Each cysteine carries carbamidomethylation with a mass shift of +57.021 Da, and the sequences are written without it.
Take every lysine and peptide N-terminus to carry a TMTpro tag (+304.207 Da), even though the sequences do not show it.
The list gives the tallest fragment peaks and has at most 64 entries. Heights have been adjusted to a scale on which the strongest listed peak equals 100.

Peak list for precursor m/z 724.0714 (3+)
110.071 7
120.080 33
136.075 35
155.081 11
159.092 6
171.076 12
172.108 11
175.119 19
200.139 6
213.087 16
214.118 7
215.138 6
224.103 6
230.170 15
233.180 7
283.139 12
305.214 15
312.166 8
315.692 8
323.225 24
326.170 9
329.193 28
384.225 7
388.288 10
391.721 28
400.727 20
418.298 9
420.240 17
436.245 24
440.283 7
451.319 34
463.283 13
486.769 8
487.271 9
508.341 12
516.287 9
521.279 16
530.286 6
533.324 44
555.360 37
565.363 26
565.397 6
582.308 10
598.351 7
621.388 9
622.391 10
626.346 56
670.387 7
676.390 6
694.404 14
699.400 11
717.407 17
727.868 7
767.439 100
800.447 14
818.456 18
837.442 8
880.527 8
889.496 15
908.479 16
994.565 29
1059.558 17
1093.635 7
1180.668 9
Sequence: DLPSTATSVNIPDLLPGR
ID confidence: 99%
Runners-up: none close
Calculated monoisotopic mass: 2169.1966 Da
Intensity explained: 42%
Cleavages seen: 14 of 17
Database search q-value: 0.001
Protein match: Fibronectin (FN1, P02751)
Protein positions: 767-784
Neutral mass: 2169.192 Da
Residues the ladder does not order: P3-S4, P16-G17
Peak identities:
- y1+, 175.119
- intact tag, 305.214
- y3-NH3+, 312.166
- int. IPD, 326.170
- y3+, 329.193
- y7++, 384.225
- b1+, 420.240
- b2+, 533.324
- y5+, 555.360
- y6+, 670.387
- b4-H2O+, 699.400
- b4+, 717.407
- y7+, 767.439
- b5-H2O+, 800.447
- b5+, 818.456
- y8+, 880.527
- b6+, 889.496
- y9+, 994.565
- b8-H2O+, 1059.558
- y10+, 1093.635
- y11+, 1180.668

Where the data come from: organism=Homo sapiens. Protein cleavage by trypsin. The mass spectrometer used was Orbitrap Exploris 480, with HCD as the fragmentation method.